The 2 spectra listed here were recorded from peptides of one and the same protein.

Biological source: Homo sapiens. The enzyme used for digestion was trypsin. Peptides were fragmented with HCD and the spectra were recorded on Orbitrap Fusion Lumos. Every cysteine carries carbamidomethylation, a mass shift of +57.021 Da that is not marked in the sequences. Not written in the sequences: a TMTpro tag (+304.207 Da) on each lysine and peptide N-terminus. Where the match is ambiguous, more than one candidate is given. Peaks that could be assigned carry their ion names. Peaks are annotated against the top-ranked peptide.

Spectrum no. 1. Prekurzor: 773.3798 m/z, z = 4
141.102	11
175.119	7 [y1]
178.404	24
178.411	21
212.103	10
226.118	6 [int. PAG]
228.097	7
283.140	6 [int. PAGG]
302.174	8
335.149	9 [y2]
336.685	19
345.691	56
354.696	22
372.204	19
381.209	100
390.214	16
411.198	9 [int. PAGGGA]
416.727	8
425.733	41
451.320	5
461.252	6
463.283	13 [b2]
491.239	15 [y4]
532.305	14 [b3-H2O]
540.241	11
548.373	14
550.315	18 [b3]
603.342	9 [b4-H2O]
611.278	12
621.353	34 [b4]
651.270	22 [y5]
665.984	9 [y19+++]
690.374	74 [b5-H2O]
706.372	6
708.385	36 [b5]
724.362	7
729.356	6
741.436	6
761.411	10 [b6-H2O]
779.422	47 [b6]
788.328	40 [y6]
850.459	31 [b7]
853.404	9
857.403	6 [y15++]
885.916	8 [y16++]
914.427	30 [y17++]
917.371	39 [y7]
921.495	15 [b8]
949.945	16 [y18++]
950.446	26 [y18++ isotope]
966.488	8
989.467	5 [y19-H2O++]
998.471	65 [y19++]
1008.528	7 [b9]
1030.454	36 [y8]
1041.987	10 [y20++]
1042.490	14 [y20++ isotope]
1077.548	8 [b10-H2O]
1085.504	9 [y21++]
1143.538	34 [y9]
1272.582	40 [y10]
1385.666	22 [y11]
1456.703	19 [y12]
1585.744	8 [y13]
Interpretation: SASASAAASSPAGGGAEALELLEHCGVCR, 0.99

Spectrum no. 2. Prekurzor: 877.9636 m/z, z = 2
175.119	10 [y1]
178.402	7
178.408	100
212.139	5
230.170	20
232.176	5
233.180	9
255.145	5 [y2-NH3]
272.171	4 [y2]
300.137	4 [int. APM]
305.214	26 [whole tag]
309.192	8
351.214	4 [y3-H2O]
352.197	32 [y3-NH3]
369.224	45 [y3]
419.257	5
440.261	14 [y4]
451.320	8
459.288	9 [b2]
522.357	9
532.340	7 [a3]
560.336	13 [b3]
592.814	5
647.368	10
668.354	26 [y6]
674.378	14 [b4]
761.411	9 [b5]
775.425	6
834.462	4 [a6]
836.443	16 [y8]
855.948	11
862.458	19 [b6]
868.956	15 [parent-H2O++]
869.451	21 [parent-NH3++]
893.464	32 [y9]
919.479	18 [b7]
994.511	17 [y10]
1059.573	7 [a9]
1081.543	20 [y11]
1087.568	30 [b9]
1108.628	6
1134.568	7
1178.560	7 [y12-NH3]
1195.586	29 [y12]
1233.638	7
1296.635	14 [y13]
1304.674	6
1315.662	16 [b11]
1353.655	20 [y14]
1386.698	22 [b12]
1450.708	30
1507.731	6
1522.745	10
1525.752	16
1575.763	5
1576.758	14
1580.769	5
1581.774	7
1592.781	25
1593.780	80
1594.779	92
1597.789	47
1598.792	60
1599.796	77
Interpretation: PGTNSTGPAPMAPPR, 0.99

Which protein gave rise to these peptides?
Transcription intermediary factor 1-beta (TRIM28, Q13263).

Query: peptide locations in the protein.
SASASAAASSPAGGGAEALELLEHCGVCR (41-69), PGTNSTGPAPMAPPR (413-427).

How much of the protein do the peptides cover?
Of the 835 residues in the protein, the peptides cover 44, or 5%.